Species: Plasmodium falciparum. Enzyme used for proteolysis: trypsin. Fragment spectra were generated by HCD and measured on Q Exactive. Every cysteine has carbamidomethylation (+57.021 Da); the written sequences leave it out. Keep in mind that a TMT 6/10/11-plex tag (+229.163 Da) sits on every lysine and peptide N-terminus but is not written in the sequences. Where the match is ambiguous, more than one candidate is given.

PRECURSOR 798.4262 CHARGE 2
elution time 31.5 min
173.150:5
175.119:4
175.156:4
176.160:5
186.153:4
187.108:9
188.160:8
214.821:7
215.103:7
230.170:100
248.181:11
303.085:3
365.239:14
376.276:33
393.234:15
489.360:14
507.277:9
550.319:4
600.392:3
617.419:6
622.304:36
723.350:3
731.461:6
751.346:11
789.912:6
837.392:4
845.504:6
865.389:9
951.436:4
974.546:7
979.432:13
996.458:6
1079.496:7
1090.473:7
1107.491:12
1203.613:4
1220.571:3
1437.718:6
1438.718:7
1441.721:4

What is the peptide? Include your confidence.
YNDENNQIK, confident

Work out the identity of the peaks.
y1+ 376.276, y2+ 489.360, y3+ 617.419, y4+ 731.461, y5+ 845.504, y6+ 974.546, y8+ 1203.613, b1+ 393.234, b2+ 507.277, b3+ 622.304, b4+ 751.346, b5+ 865.389, b6+ 979.432, b7+ 1107.491, b8+ 1220.571, y3-NH3+ 600.392, b7-NH3+ 1090.473, a1+ 365.239, a4+ 723.350, a5+ 837.392, a6+ 951.436, a7+ 1079.496, prec-NH3++ 789.912, cleaved tag 230.170

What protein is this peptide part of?
Uncharacterized protein (PF3D7_1363600, A0A5K1K954), residues 112 to 120.

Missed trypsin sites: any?
Zero missed sites.

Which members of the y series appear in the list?
y1, y2, y3, y4, y5, y6 and y8.